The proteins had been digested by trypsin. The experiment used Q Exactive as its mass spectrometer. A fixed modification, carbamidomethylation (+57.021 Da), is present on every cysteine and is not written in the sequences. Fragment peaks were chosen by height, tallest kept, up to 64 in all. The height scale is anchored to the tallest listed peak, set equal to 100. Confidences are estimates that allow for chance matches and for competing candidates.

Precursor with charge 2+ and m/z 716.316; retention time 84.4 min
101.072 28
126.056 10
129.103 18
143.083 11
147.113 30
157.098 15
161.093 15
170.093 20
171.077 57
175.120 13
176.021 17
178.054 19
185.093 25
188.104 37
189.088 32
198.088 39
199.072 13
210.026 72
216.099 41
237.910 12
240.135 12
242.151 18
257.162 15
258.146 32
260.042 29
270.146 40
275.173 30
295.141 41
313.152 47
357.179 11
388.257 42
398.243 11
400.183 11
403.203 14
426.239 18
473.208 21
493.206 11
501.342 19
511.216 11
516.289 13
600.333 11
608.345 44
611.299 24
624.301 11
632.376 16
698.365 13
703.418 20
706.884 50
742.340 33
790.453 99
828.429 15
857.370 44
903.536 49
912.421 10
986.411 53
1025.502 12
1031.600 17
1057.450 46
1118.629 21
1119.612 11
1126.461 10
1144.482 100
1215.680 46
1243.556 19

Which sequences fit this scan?
STVSAEDMSFAMR
Confidence in the match: 0.99
Also possible: none close

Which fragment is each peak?
a2 161.09
b2-H2O 171.08
y1 175.12
b2 189.09
int. VSA-H2O 240.14
int. VSA 258.15
b3-H2O 270.15
b4-H2O 357.18
y5 611.30
y6 742.34
y7 857.37
y8 986.41
y9 1057.45
y10 1144.48
y11 1243.56
Probable co-eluting peptide: QSPSQISAMILQK, charge 2, m/z 715.89; its peaks: y1 147.11, b2 216.10, y2 275.17, b3 313.15, y3 388.26, b4 400.18, y4 501.34, y6 703.42, y7 790.45, y8 903.54, y9 1031.60, y10 1118.63, y11 1215.68